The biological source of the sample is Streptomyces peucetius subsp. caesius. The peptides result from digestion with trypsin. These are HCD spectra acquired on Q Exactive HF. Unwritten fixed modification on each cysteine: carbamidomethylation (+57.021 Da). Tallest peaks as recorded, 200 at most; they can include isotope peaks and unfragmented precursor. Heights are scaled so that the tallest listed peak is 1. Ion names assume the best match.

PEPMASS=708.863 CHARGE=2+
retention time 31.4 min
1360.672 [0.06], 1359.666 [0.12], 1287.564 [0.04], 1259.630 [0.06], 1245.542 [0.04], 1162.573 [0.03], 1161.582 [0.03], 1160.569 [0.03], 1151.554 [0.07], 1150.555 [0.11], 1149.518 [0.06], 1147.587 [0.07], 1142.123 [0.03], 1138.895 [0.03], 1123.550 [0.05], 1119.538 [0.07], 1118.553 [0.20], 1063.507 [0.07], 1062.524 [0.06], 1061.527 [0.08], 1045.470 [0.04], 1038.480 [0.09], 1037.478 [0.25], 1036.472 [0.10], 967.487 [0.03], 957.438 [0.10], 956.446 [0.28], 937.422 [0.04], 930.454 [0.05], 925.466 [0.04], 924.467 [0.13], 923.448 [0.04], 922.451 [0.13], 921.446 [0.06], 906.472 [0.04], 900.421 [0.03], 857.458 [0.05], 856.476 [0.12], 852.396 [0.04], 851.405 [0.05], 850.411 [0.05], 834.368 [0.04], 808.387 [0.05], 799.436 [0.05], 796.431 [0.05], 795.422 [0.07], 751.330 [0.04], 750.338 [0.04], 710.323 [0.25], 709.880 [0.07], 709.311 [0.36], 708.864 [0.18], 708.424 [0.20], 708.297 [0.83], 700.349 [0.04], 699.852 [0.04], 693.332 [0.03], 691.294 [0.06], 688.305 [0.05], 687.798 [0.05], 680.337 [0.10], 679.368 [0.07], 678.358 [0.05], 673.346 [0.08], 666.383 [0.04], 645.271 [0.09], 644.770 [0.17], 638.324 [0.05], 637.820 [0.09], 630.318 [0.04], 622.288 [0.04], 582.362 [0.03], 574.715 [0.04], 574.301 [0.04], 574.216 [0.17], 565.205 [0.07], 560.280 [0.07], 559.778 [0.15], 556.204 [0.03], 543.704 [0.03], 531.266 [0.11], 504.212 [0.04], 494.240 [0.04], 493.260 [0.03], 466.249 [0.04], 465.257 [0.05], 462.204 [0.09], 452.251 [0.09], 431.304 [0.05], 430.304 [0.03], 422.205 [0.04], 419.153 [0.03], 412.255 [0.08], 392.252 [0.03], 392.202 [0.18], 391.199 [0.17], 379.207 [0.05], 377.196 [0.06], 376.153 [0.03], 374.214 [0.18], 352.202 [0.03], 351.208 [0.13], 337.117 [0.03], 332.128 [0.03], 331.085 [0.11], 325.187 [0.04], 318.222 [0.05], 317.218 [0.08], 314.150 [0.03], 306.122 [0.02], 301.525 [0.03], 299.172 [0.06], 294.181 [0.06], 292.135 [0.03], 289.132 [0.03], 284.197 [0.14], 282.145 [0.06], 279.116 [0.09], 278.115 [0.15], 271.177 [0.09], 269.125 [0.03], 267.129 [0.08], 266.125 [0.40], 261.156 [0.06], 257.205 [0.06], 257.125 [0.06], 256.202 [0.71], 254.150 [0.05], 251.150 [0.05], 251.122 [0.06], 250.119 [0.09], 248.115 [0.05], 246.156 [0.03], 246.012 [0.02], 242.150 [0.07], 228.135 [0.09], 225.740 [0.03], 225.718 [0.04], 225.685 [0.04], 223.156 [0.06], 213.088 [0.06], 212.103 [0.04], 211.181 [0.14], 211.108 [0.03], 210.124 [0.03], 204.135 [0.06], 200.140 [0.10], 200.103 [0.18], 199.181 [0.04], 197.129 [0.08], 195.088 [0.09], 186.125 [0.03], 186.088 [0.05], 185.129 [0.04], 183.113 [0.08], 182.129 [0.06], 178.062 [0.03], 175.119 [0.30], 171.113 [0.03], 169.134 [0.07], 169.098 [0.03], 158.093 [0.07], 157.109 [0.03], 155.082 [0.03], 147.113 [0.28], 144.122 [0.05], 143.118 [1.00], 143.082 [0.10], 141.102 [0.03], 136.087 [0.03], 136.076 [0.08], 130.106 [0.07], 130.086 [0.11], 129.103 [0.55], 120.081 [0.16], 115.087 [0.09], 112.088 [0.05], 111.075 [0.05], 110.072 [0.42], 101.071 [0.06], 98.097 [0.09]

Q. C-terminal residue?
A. Lysine [K].

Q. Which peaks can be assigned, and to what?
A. 110.072: imm H, 111.075: imm H M+1, 115.087: a2, 120.081: imm F, 129.103: y1-18, 130.086: y1-17, 130.106: y1-18 M+1, 143.082: b2, 147.113: y1, 200.103: b3, 228.135: internal AGV, 271.177: a4, 294.181: y2, 299.172: b4, 452.251: y4, 531.266: y9(2+), 559.778: y10(2+), 560.280: y10(2+) M+1, 637.820: y12(2+), 638.324: y12(2+) M+1, 666.383: y6, 673.346: y13(2+), 699.852: parent-18(2+), 700.349: parent-18(2+) M+1, 708.864: parent(2+), 795.422: y7, 796.431: y7 M+1, 834.368: b9-18, 924.467: y8, 925.466: y8 M+1, 1061.527: y9, 1062.524: y9 M+1, 1118.553: y10

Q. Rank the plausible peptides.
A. AAGVGHEETLTGFK
Estimated confidence: confident, 99%
Likely co-fragmented peptide: AGHIDAGDMSLATR (2+), giving 175.119: y1, 266.125: b3, 379.207: b4, 678.358: y6, 850.411: y8, 921.446: y9, 1036.472: y10